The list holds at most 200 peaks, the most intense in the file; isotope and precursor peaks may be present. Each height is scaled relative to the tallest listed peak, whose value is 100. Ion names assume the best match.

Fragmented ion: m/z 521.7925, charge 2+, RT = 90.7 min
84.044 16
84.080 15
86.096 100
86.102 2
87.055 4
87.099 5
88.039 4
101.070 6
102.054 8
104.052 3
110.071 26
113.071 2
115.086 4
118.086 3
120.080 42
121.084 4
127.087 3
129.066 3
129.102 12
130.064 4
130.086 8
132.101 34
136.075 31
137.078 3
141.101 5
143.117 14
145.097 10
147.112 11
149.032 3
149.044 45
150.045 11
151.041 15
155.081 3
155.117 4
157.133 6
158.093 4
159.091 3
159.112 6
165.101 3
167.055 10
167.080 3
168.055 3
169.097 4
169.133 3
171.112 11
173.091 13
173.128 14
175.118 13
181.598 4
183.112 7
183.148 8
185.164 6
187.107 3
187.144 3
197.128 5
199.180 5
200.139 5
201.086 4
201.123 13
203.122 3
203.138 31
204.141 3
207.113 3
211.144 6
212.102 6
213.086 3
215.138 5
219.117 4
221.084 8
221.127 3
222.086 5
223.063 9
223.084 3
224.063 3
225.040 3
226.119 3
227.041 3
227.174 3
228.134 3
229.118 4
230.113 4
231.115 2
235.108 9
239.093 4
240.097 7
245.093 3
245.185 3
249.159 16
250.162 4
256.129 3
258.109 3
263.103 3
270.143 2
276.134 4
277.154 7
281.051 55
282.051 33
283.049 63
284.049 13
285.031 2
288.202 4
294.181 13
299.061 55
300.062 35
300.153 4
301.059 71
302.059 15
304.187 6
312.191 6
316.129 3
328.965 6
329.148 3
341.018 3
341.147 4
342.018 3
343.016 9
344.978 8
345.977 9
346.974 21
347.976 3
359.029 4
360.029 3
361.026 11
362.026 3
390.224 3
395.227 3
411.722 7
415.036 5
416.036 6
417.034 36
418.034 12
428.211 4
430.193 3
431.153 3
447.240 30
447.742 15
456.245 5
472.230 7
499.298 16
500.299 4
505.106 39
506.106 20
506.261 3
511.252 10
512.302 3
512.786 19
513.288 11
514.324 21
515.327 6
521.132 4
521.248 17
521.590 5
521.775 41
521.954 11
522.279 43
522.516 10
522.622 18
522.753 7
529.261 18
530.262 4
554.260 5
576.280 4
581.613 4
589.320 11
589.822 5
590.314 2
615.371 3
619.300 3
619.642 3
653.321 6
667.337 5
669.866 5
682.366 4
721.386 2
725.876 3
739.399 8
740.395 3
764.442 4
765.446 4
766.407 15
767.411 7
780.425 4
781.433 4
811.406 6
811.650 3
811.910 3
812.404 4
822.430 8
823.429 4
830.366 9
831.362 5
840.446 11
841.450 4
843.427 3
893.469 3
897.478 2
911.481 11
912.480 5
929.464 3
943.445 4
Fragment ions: 132.101 [y1], 203.138 [y2], 304.187 [y3], 514.324 [y5], 615.371 [y6], 171.112 [b2], 300.153 [b3], 428.211 [b4], 529.261 [b5], 739.399 [b7], 840.446 [b8], 911.481 [b9], 511.252 [b5-H2O], 721.386 [b7-H2O], 822.430 [b8-H2O], 893.469 [b9-H2O], 143.117 [a2], 512.786 [precursor-H2O(2+)], 294.181 [int. TPL-H2O], 312.191 [int. TPL], 430.193 [int. AEQT], 84.044 [immonium E-H2O], 86.096 [immonium L/I], 101.070 [immonium Q], 102.054 [immonium E], 87.099 [immonium L/I iso1], 204.141 [y2 iso1], 513.288 [precursor-H2O(2+) iso1], 515.327 [y5 iso1], 530.262 [b5 iso1], 823.429 [b8-H2O iso1], 841.450 [b8 iso1], 912.480 [b9 iso1]
Candidates:
1. VAEQTPLTAL (confidence 99%)
PTMs: none; Calculated monoisotopic mass: 1041.5706 Da; Intensity explained: 21%; Bonds covered: 7 of 9; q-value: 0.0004; Protein match: Aldehyde dehydrogenase, mitochondrial (ALDH2, P05091); Cleavage: one end was not made by the enzyme

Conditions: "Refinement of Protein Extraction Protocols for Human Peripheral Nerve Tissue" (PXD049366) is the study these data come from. Biological source: Homo sapiens. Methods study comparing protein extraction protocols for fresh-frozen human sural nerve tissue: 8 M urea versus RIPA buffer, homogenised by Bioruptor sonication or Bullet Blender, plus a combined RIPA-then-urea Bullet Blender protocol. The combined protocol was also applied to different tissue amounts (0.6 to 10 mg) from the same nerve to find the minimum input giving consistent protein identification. Recorded for this sample: material: sural nerve tissue, fresh frozen; extract: RIPA buffer then 8 M urea, Bullet Blender; dose: 10000 µg tissue. The peptides come from proteins digested with trypsin. Instrument used: Orbitrap Eclipse. Fragmentation used: HCD.